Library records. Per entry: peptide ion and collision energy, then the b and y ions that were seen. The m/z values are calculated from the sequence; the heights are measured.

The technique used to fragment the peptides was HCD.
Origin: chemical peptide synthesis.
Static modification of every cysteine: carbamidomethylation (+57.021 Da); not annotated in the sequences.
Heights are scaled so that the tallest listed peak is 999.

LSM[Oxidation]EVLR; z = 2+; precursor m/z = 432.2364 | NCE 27
  (175.119 190) (y1+)
  (201.123 280) (b2+)
  (288.203 150) (y2+)
  (332.178 250) (y5++)
  (348.159 20) (b3+)
  (375.694 390) (y6++)
  (387.271 230) (y3+)
  (477.201 40) (b4+)
  (516.314 559) (y4+)
  (576.270 20) (b5+)
  (663.349 649) (y5+)
  (750.381 999) (y6+)

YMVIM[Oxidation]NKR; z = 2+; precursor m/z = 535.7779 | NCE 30
  (175.119 370) (y1+)
  (295.111 919) (b2+)
  (303.214 40) (y2+)
  (339.192 150) (y5++)
  (388.726 569) (y6++)
  (394.180 290) (b3+)
  (417.257 90) (y3+)
  (454.246 430) (y7++)
  (564.292 390) (y4+)
  (677.376 749) (y5+)
  (776.445 999) (y6+)
  (907.485 160) (y7+)

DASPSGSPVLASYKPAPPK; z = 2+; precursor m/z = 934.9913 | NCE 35
  (147.113 50) (y1+)
  (187.071 170) (b2+)
  (244.166 210) (y2+)
  (274.103 110) (b3+)
  (341.218 999) (y3+)
  (371.156 40) (b4+)
  (412.255 50) (y4+)
  (458.188 10) (b5+)
  (509.308 340) (y5+)
  (515.210 30) (b6+)
  (536.313 30) (y10++)
  (602.242 90) (b7+)
  (634.374 120) (y12++)
  (637.403 110) (y6+)
  (677.890 20) (y13++)
  (706.401 20) (y14++)
  (749.917 20) (y15++)
  (798.443 140) (y16++)
  (800.466 60) (y7+)
  (841.959 30) (y17++)
  (887.499 170) (y8+)
  (911.447 10) (b10+)
  (958.536 200) (y9+)
  (1071.620 160) (y10+)
  (1170.688 30) (y11+)
  (1267.741 240) (y12+)
  (1354.773 20) (y13+)
  (1411.794 20) (y14+)

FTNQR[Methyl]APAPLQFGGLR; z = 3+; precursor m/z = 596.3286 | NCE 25
  (175.119 30) (y1+)
  (249.123 130) (b2+)
  (275.161 10) (y5++)
  (331.174 30) (b5++)
  (345.224 30) (y3+)
  (366.693 110) (b6++)
  (402.246 330) (y4+)
  (415.219 70) (b7++)
  (444.259 999) (y8++)
  (450.738 330) (b8++)
  (499.264 310) (b9++)
  (528.303 70) (y10++)
  (549.314 649) (y5+)
  (555.806 250) (b10++)
  (563.822 10) (y11++)
  (619.836 250) (b11++)
  (648.880 90) (y12++)
  (661.342 40) (b5+)
  (677.373 789) (y6+)
  (693.370 70) (b12++)
  (712.910 90) (y13++)
  (732.379 150) (b6+)
  (769.931 739) (y14++)
  (790.457 250) (y7+)
  (820.455 280) (y15++)
  (829.432 10) (b7+)
  (887.510 609) (y8+)
  (900.469 909) (b8+)
  (958.547 80) (y9+)
  (1055.600 80) (y10+)
  (1110.605 120) (b10+)
  (1238.664 20) (b11+)

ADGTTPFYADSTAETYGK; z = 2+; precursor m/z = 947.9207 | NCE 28
  (147.113 20) (y1+)
  (187.071 30) (b2+)
  (204.134 90) (y2+)
  (244.093 50) (b3+)
  (345.140 70) (b4+)
  (367.198 80) (y3+)
  (446.188 130) (b5+)
  (468.245 110) (y4+)
  (597.288 70) (y5+)
  (668.325 80) (y6+)
  (690.309 30) (b7+)
  (725.330 639) (y13++)
  (769.373 60) (y7+)
  (775.854 240) (y14++)
  (853.373 50) (b8+)
  (856.405 150) (y8+)
  (924.410 20) (b9+)
  (971.432 230) (y9+)
  (1039.437 10) (b10+)
  (1042.469 380) (y10+)
  (1205.532 310) (y11+)
  (1352.600 110) (y12+)
  (1449.653 999) (y13+)
  (1550.701 70) (y14+)